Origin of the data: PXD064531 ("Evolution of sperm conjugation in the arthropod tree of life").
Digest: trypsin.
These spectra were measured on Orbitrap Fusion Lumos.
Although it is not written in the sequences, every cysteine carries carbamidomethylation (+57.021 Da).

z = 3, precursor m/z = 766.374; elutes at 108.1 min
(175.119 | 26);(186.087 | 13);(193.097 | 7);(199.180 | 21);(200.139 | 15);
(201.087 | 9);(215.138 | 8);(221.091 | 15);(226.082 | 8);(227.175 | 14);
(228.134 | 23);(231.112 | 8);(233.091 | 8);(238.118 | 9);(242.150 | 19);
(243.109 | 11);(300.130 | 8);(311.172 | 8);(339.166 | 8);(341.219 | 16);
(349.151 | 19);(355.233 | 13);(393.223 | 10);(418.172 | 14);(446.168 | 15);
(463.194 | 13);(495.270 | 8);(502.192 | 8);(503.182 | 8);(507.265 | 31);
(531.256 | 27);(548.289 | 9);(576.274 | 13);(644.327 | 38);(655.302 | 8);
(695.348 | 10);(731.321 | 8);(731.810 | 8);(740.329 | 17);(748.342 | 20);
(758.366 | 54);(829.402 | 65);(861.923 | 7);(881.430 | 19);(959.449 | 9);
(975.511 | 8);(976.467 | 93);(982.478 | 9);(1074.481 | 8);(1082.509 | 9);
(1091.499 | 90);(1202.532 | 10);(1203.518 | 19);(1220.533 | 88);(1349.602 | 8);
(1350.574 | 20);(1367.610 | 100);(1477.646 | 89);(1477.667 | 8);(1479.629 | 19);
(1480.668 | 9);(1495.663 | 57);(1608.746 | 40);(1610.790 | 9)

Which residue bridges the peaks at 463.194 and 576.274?
Measured gap 113.080 versus residue mass 113.084: a match to leucine or isoleucine (L/I).

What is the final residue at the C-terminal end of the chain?
Arginine, R.

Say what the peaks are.
175.119,y1
393.223,y3
507.265,y4
644.327,y5
758.366,y6
829.402,y7
976.467,y8
1091.499,y9
1220.533,y10
1367.610,y11
1495.663,y12
748.342,y12 2+
1608.746,y13
221.091,b2
349.151,b3
463.194,b4
576.274,b5
959.449,y8-NH3
1074.481,y9-NH3
1202.532,y10-H2O
1203.518,y10-NH3
1349.602,y11-H2O
1350.574,y11-NH3
1477.667,y12-H2O
446.168,b4-NH3
193.097,a2
186.087,internal GQ
199.180,internal IL-CO
200.139,internal NI-CO
227.175,internal IL
228.134,internal NI
242.150,internal IQ
243.109,internal QN
300.130,internal GQN
341.219,internal NIL
355.233,internal LIQ

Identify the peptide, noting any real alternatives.
YGQNILIQFEDFANHNAFR [99%]